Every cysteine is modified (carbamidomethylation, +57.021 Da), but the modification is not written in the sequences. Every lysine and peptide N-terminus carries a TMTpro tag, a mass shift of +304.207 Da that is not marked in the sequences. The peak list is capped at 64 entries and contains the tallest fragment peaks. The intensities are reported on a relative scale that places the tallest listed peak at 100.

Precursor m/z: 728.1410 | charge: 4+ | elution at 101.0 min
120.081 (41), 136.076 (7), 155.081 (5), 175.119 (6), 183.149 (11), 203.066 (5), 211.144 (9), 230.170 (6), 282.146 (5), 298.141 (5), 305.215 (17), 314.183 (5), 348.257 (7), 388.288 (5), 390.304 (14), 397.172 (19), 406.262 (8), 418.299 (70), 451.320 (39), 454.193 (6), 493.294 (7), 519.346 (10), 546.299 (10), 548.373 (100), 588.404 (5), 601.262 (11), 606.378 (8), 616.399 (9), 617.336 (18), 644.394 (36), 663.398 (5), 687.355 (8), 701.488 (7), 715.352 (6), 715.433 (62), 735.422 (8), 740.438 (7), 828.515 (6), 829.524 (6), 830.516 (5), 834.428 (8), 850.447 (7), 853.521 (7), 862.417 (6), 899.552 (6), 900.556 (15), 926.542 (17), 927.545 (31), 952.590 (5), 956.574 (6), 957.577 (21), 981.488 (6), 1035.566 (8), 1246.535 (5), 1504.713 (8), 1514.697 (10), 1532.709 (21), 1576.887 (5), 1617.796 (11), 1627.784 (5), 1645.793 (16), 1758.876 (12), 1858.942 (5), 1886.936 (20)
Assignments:
mz,ion
451.320,y(1)
548.373,y(2)
663.398,y(3)
418.299,b(1)
644.394,b(3)
715.433,b(4)
828.515,b(5)
899.552,b(6)
956.574,b(7)
390.304,a(1)
616.399,a(3)
155.081,internal GP
203.066,internal SD
282.146,internal PPS
298.141,internal PEA
397.172,internal PPSD
601.262,internal PPSDFG
120.081,immonium F
305.215,intact tag
829.524,b(5) iso1
Proposed peptide: IPEALAGPPSDFGLFLSDDDPK (confidence 90%)
Modifications: only the fixed ones
Chemical formula: C121[13C]14H207N25[15N]4O41
Matched intensity: 53%
Bond coverage: 9 of 21
Protein's organism: Rattus norvegicus

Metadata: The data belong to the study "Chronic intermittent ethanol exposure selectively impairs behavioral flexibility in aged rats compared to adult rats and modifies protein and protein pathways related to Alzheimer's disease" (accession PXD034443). Sampled organism(s): Rattus norvegicus. Conditions of this sample: material: hippocampus; time: aged (70 weeks old at start); tmt mix: ethanol gavage and water gavage rats; fraction: 2. Proteins were subjected to digestion with trypsin. Mass spectrometer: Q Exactive HF.